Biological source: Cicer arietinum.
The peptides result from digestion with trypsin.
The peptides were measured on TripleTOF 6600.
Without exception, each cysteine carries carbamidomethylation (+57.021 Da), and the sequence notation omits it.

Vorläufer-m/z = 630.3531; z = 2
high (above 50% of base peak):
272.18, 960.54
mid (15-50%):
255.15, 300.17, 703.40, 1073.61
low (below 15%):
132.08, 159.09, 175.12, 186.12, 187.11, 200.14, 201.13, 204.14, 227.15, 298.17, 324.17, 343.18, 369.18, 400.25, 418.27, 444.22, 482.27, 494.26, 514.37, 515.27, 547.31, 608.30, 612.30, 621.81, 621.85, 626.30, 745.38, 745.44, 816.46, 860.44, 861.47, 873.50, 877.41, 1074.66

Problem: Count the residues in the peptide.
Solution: 12 amino acid residues.

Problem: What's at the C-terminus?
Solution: Lysine, written K.

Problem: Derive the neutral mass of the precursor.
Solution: Result 1258.692 Da; calc: (m/z − 1.00728) × 2.

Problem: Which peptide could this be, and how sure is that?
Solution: WISGIGVETIGK
P(correct): 99%

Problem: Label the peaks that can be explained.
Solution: 159.09: imm W; 186.12: y2-H2O; 187.11: y2-NH3; 204.14: y2; 272.18: a2; 300.17: b2; 400.25: y4-H2O; 418.27: y4; 444.22: b4; 547.31: y5; 621.85: precursor-NH3(2+); 703.40: y7; 873.50: y9; 960.54: y10; 1073.61: y11

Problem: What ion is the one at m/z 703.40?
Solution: m/z 703.40 is due to y7, that is, the last 7 residues (GVETIGK), charge 1+.

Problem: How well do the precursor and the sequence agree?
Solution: A theoretical m/z of 630.3533 puts the error at -0.4 ppm.

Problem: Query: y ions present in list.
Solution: y2, y4, y5, y7, y9, y10 and y11.